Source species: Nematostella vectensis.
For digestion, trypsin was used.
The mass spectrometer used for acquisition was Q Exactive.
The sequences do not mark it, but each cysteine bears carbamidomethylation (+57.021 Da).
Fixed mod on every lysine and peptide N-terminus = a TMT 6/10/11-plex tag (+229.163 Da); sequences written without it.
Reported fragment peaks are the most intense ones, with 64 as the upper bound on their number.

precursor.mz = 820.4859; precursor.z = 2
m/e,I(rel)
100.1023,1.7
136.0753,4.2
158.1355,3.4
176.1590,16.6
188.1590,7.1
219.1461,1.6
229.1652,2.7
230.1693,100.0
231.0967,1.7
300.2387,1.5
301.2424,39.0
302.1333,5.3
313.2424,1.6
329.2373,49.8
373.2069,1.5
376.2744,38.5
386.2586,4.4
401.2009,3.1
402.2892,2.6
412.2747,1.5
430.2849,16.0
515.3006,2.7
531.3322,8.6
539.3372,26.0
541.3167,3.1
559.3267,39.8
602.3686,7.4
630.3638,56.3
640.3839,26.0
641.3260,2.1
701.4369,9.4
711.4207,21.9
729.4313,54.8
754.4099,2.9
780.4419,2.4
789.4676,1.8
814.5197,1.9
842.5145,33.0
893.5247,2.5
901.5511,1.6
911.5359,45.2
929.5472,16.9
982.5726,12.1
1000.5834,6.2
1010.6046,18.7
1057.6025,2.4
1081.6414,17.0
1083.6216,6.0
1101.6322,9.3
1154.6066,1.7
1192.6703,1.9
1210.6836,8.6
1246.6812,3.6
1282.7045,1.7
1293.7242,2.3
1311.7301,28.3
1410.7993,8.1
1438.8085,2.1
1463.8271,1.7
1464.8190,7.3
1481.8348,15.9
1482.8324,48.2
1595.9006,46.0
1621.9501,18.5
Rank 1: VTEAVLSATYK 99%
Theoretical neutral mass: 1638.9598 Da | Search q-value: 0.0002 | From protein: Fructose-bisphosphate aldolase (NEMVEDRAFT_v1g244812, A7SF13)
Fragment ions: 376.2744 = y1 | 539.3372 = y2 | 640.3839 = y3 | 711.4207 = y4 | 911.5359 = y6 | 1010.6046 = y7 | 1081.6414 = y8 | 1210.6836 = y9 | 1311.7301 = y10 | 329.2373 = b1 | 430.2849 = b2 | 559.3267 = b3 | 630.3638 = b4 | 729.4313 = b5 | 842.5145 = b6 | 929.5472 = b7 | 1000.5834 = b8 | 1101.6322 = b9 | 780.4419 = y5-H2O | 893.5247 = y6-H2O | 1192.6703 = y9-H2O | 1293.7242 = y10-H2O | 412.2747 = b2-H2O | 982.5726 = b8-H2O | 1083.6216 = b9-H2O | 1246.6812 = b10-H2O | 301.2424 = a1 | 402.2892 = a2 | 531.3322 = a3 | 602.3686 = a4 | 701.4369 = a5 | 814.5197 = a6 | 901.5511 = a7 | 231.0967 = int(TE) | 302.1333 = int(TEA) | 373.2069 = int(LSAT) | 401.2009 = int(TEAV) | 136.0753 = imm Y | 230.1693 = intact tag